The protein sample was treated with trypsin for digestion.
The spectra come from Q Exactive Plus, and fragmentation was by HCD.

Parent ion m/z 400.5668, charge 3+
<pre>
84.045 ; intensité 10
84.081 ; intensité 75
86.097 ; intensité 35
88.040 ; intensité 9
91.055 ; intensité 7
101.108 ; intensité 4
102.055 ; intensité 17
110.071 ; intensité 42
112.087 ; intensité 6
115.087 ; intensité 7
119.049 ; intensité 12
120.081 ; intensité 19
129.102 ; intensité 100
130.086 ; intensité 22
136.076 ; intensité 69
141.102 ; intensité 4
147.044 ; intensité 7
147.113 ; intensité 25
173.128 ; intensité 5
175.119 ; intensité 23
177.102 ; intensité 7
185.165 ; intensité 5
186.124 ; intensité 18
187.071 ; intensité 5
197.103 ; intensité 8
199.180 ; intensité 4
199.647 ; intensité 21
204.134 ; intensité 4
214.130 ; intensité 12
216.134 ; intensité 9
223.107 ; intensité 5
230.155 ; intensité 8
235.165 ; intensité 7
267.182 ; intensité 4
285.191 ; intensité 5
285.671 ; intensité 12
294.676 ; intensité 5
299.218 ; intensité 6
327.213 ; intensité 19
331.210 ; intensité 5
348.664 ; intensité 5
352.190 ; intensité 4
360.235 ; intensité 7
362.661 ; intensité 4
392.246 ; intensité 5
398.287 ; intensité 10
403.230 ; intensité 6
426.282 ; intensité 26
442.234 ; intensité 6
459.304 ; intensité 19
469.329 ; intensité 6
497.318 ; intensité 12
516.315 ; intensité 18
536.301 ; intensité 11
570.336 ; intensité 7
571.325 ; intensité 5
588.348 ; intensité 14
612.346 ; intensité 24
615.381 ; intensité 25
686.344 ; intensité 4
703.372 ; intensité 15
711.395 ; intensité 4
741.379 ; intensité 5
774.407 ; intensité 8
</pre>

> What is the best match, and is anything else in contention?
#1 GRLVADQ[Deamidated]VRGK, probability 99%

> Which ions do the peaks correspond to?
147.113 (y1), 204.134 (y2), 360.235 (y3), 459.304 (y4), 230.155 (y4^2), 588.348 (y5), 294.676 (y5^2), 703.372 (y6), 352.190 (y6^2), 774.407 (y7), 214.130 (b2), 327.213 (b3), 426.282 (b4), 497.318 (b5), 612.346 (b6), 129.102 (y1-H2O), 130.086 (y1-NH3), 186.124 (y2-H2O), 571.325 (y5-NH3), 686.344 (y6-NH3), 197.103 (b2-NH3), 299.218 (a3), 398.287 (a4), 84.081 (immonium K-NH3), 86.097 (immonium L/I), 88.040 (immonium D), 101.108 (immonium K), 112.087 (immonium R-NH3)

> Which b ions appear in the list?
b2, b3, b4, b5 and b6.

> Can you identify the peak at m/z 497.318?
The peak at m/z 497.318 is the ion b5, which here means the first 5 residues (GRLVA), charge 1+.